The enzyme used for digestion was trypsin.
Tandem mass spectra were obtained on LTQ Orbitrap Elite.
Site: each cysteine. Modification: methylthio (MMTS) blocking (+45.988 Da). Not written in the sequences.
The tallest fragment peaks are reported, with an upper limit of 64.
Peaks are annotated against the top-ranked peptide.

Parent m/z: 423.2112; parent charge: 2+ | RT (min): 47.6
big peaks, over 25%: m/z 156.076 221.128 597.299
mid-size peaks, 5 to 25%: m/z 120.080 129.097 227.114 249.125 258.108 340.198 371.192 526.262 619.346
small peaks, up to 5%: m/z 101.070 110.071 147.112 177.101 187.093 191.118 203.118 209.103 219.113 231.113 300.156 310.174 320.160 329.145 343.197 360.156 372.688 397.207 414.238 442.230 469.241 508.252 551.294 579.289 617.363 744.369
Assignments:
156.076 → y1 +H
227.114 → y2 +A
340.198 → y3 +L
469.241 → y4 +E
526.262 → y5 +G
597.299 → y6 +A
744.369 → y7 +F
372.688 → y7++
249.125 → b2 +TF
320.160 → b3 +A
209.103 → y2-H2O
508.252 → y5-H2O
579.289 → y6-H2O
231.113 → b2-H2O
221.128 → a2
191.118 → FA-CO internal
219.113 → FA internal
258.108 → AGE internal
300.156 → GEL internal
371.192 → AGEL internal
110.071 → immonium H
120.080 → immonium F
Top hit: TFAGELAH [confident, 99%]
Modifications: none
Error: -0.1 ppm
Share of listed intensity explained: 88%
Bonds covered: 7 of 7
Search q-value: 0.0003
Observed mass: 844.408 Da
Order taken from the database: none